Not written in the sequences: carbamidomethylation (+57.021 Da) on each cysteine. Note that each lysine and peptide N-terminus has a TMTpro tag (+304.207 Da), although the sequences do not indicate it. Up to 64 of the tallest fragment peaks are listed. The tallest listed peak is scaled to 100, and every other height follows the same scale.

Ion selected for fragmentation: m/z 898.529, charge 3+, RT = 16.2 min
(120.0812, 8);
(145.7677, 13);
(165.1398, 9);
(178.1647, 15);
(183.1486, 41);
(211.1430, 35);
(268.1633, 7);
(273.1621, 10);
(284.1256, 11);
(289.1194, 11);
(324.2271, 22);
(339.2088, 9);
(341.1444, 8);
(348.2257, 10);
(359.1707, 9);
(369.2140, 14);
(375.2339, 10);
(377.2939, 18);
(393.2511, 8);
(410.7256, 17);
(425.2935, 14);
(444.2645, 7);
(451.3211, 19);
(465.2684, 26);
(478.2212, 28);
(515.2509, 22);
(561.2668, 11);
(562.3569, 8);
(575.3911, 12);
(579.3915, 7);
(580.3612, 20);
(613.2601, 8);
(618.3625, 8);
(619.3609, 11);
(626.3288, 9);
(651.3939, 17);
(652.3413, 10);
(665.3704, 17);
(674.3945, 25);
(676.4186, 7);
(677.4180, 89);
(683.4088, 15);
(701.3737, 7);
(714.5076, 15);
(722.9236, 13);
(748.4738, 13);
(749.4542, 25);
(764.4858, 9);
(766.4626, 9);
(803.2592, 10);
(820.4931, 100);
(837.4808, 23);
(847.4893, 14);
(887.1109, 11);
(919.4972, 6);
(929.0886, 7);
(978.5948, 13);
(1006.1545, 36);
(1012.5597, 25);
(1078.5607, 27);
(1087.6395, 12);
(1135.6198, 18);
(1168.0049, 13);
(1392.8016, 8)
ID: VMTIAPGLFGTPLLTSLPEK (strong, 90%)
Molecular formula: C113[13C]14H211N23[15N]4O33S; Protein: 3-hydroxyacyl-CoA dehydrogenase type-2 (HSD17B10, Q99714); Residues: 193-212; Species: Homo sapiens
Assigned peaks:
| m/z | ion |
|---|---|
| 451.32 | y1+ |
| 580.36 | y2+ |
| 677.42 | y3+ |
| 339.21 | y3++ |
| 978.59 | y6+ |
| 651.39 | y9++ |
| 749.45 | b4+ |
| 820.49 | b5+ |
| 1087.64 | b8+ |
| 1392.80 | b11+ |
| 562.36 | y2-H2O+ |
| 618.36 | b3-H2O+ |
| 268.16 | PGL internal |
| 324.23 | PLL internal |
| 369.21 | GTPL internal |
| 120.08 | immonium F |

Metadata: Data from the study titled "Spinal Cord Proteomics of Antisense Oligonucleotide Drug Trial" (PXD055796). Sample origin: Homo sapiens. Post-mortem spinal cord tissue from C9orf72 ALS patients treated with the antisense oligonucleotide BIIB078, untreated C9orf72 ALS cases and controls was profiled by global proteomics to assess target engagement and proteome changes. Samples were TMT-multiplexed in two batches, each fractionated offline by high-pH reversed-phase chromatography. Sample conditions: run type: fraction series; material: spinal cord tissue; extract: high-pH reversed-phase peptide fraction; fraction: 54. The digestion used trypsin. MS2 spectra: HCD, acquired on Orbitrap Astral.